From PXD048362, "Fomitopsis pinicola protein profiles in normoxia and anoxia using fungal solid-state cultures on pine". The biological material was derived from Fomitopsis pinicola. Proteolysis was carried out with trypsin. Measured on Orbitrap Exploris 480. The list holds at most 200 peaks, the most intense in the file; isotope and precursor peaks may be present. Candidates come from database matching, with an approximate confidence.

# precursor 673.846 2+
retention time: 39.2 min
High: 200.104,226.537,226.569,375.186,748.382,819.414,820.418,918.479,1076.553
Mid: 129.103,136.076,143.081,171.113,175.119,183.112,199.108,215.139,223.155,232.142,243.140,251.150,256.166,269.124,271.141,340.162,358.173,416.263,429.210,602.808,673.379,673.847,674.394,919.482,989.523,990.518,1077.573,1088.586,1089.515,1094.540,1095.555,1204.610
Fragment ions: y1+ (175.12), y2+ (232.14), y4+ (416.26), y7+ (748.38), y8+ (819.41), y9+ (918.48), y10+ (989.52), y11+ (1076.55), y13+ (1204.61), y13++ (602.81), b2+ (143.08), b3+ (200.10), b4+ (271.14), b5+ (358.17), b6+ (429.21), b5-H2O+ (340.16), parent++ (673.85), AV internal (171.11), y8+ 13C (820.42), y9+ 13C (919.48), y10+ 13C (990.52)
Proposed sequence: AAGASAVAC[+57.0215]ATALGR
Confidence: almost certain
Elemental formula: C54H95N19O19S
Calculated mass: 1345.6772 Da
Cleavages seen: 10 of 14
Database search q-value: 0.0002
Order not shown by the fragments: C9-T11, A12-L13